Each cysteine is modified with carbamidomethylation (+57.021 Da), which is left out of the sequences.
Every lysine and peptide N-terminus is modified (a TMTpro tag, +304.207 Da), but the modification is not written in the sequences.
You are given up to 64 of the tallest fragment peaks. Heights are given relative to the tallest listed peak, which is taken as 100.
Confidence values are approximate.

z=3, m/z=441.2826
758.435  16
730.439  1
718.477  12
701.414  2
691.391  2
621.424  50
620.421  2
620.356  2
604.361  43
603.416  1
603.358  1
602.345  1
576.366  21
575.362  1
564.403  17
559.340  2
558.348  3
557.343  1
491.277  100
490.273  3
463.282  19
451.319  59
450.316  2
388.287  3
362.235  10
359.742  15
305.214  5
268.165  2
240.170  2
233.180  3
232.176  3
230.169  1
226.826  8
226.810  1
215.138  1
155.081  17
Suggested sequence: GEIPGLK
Confidence: 99%
Alternatives: none found
PTMs: only the fixed ones
Monoisotopic mass: 1320.8262 Da
Precursor error: -0.2 ppm
Bonds covered: 6 of 6
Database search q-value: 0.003
Neutral mass: 1320.826 Da
Residues whose order the peaks leave open: none
Ions assigned:
758.435  16 (b5)
730.439  1 (a5)
718.477  12 (y4)
701.414  2 (b4)
691.391  2 (unknown)
621.424  50 (y3)
620.421  2 (unknown)
620.356  2 (unknown)
604.361  43 (b3)
603.416  1 (y3-H2O)
603.358  1 (unknown)
602.345  1 (unknown)
576.366  21 (a3)
575.362  1 (unknown)
564.403  17 (y2)
559.340  2 (unknown)
558.348  3 (unknown)
557.343  1 (unknown)
491.277  100 (b2)
490.273  3 (unknown)
463.282  19 (a2)
451.319  59 (y1)
450.316  2 (unknown)
388.287  3 (unknown)
362.235  10 (b1)
359.742  15 (y4²⁺)
305.214  5 (cleaved tag)
268.165  2 (int. IPG)
240.170  2 (unknown)
233.180  3 (unknown)
232.176  3 (unknown)
230.169  1 (unknown)
226.826  8 (unknown)
226.810  1 (unknown)
215.138  1 (unknown)
155.081  17 (int. PG)

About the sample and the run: The digest was prepared with trypsin. The peptides were measured on Orbitrap Fusion Lumos.